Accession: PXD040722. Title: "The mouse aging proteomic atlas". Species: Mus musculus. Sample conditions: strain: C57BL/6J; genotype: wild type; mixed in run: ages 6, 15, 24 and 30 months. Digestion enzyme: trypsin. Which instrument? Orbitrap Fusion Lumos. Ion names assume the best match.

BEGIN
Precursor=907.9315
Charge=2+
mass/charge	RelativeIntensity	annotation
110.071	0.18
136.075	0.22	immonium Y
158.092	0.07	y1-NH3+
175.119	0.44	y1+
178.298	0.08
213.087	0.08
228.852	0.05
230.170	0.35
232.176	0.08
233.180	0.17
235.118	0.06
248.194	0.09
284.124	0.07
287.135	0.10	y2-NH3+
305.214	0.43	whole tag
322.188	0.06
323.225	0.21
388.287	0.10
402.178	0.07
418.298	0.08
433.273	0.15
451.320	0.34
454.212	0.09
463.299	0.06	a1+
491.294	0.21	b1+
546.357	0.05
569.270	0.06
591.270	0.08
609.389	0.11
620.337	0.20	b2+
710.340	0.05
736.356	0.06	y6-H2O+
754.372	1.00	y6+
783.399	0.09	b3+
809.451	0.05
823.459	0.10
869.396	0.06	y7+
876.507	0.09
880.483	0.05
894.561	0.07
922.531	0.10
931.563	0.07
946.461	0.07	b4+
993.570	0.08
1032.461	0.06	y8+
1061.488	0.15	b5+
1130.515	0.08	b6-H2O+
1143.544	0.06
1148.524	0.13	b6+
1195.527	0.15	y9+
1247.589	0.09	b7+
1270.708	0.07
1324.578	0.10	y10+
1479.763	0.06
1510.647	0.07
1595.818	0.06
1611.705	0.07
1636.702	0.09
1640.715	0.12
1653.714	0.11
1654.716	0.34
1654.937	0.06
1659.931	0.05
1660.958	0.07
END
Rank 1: [TMTpro]-WEYYDSVYTER (0.99)
Mods: a TMTpro tag on the N-terminus
Chemical formula: C78[13C]7H116N16[15N]2O26
Calculated monoisotopic mass: 1813.8484 Da
Precursor error: +0.0 ppm
Cleavages seen: 8 of 10
From protein: Dipeptidyl peptidase 4 (Dpp4, P28843)
Residues: 653-663
Taxon: Mus musculus
Measured neutral mass: 1813.848 Da